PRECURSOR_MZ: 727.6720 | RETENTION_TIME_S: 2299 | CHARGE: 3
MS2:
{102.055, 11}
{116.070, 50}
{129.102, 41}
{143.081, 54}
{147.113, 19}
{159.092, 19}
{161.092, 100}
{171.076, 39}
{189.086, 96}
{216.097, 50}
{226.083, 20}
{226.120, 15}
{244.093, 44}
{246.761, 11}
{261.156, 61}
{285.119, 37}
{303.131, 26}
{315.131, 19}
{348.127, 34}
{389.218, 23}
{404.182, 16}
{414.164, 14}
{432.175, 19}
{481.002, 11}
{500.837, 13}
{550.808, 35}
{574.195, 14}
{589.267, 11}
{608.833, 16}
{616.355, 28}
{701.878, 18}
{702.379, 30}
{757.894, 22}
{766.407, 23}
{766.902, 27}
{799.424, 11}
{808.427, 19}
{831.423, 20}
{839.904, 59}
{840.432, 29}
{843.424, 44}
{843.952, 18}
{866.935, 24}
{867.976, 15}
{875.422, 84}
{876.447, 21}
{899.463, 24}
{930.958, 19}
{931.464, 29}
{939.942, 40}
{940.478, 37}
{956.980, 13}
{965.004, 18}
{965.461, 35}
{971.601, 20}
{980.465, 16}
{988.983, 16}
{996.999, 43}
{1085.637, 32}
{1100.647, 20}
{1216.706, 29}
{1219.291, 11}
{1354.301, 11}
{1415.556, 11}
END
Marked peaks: 147.113: y1 +K, 261.156: y2 +N, 389.218: y3 +Q, 608.833: y10²⁺, 701.878: y11²⁺ +W, 839.904: y13²⁺ +M(ox)E, 875.422: y14²⁺ +A, 939.942: y15²⁺ +E, 189.086: b2 +ST, 303.131: b3 +N, 432.175: b4 +E, 129.102: y1-H2O, 843.424: y14-CH4SO²⁺, 930.958: y15-H2O²⁺, 171.076: b2-H2O, 285.119: b3-H2O, 414.164: b4-H2O, 161.092: a2, 315.131: internal NEA, 102.055: immonium E, 159.092: immonium W, 702.379: y11²⁺+i, 931.464: y15-H2O²⁺+i
Assignment: STNEAM(ox)EWMNNKLNLQNK
Estimated confidence: 0.70
Alternatives: STNEAMEWM(ox)NNKLNLQNK (confidence 0.30)
From protein: Heat shock 70 kDa protein 4 (HSPA4, P34932) | Position in protein: 737-754 | Organism: Homo sapiens | Precursor neutral mass: 2179.994 Da

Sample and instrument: Species of origin: Homo sapiens. The digesting enzyme was trypsin. The peptide ions were fragmented by HCD.